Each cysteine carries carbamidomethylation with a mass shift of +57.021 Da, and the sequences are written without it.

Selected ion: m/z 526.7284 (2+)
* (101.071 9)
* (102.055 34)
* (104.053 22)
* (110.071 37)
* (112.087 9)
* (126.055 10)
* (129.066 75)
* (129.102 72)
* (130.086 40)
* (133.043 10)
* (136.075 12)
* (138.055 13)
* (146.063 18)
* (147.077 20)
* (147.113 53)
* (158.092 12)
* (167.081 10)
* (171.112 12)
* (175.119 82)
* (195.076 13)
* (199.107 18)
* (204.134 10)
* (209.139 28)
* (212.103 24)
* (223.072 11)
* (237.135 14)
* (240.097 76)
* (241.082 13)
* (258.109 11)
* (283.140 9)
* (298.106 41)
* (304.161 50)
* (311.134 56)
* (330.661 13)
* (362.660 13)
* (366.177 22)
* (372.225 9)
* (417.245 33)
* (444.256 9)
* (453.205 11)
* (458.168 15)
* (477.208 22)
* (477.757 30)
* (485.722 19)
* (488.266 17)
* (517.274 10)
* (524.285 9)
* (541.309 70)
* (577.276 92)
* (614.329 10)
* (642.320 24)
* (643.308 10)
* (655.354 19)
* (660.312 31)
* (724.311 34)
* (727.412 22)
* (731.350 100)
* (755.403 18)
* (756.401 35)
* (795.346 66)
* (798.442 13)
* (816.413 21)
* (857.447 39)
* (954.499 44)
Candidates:
1) EQAM(+15.99)CLER - near certain
PTMs: oxidation on M4
Elemental formula: C40H69N13O16S2
Bond coverage: 6 of 7
Source protein: Pituitary adenylate cyclase-activating polypeptide type I receptor (Adcyap1r1, P70205)
Location: 30-37
Taxon: Mus musculus
Precursor neutral mass: 1051.442 Da
Labelled peaks:
* 101.07 = immonium Q
* 102.06 = a(1)
* 104.05 = immonium M
* 112.09 = immonium R-NH3
* 133.04 = immonium C(cam)
* 158.09 = y(1)-NH3
* 175.12 = y(1)
* 240.10 = b(2)-H2O
* 241.08 = b(2)-NH3
* 258.11 = b(2)
* 304.16 = y(2)
* 311.13 = b(3)-H2O
* 330.66 = y(5)-CH4SO^2
* 362.66 = y(5)^2
* 417.25 = y(3)
* 453.21 = y(7)-H2O^2
* 458.17 = b(4)-H2O
* 577.28 = y(4)
* 660.31 = y(5)-CH4SO
* 724.31 = y(5)
* 731.35 = y(6)-CH4SO
* 795.35 = y(6)

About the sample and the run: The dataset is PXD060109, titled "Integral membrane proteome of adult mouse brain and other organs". Derived from Mus musculus. The protein sample was treated with trypsin for digestion.